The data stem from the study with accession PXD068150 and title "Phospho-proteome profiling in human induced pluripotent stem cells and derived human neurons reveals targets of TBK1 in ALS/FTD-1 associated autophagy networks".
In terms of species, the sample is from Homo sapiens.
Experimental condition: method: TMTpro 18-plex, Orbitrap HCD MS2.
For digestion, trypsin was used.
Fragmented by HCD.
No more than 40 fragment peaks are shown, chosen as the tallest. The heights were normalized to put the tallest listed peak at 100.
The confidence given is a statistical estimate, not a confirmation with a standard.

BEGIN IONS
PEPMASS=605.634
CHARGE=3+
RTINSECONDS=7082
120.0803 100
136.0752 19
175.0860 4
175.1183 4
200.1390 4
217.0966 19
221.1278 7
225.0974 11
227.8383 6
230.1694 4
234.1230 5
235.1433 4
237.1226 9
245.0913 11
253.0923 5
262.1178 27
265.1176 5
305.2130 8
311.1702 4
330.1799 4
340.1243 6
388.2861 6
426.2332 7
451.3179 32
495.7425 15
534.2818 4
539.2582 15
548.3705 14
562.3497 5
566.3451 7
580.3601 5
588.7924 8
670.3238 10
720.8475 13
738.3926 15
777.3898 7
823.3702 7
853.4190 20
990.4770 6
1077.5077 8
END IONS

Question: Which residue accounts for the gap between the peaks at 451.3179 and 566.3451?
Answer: The spacing of 115.0272 matches aspartate (D), whose residue mass is 115.0269.

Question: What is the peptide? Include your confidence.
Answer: FNLTYVSHDGDDK[TMTpro]
Posterior probability: 99%
Lower-ranked matches: n/a

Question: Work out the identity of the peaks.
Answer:
* 120.0803 = immonium F
* 136.0752 = immonium Y
* 225.0974 = internal SH
* 234.1230 = a2
* 237.1226 = internal TY-CO
* 245.0913 = b2-NH3
* 253.0923 = internal HD
* 262.1178 = b2
* 265.1176 = internal TY
* 305.2130 = whole tag
* 340.1243 = internal SHD
* 451.3179 = y1
* 495.7425 = y6^2
* 566.3451 = y2
* 588.7924 = y8^2
* 670.3238 = y9^2
* 720.8475 = y10^2
* 777.3898 = y11^2
* 853.4190 = y5
* 990.4770 = y6

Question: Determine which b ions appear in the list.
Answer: b2.

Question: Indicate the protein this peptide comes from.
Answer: Threonine--tRNA ligase 1, cytoplasmic (TARS1, P26639), residues 571 to 583.

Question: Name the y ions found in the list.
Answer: y1, y2, y5, y6, y8, y9, y10 and y11.

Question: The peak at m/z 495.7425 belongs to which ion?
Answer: The ion at m/z 495.7425 is y6^2, corresponding to the last 6 residues (HDGDDK), charge 2+.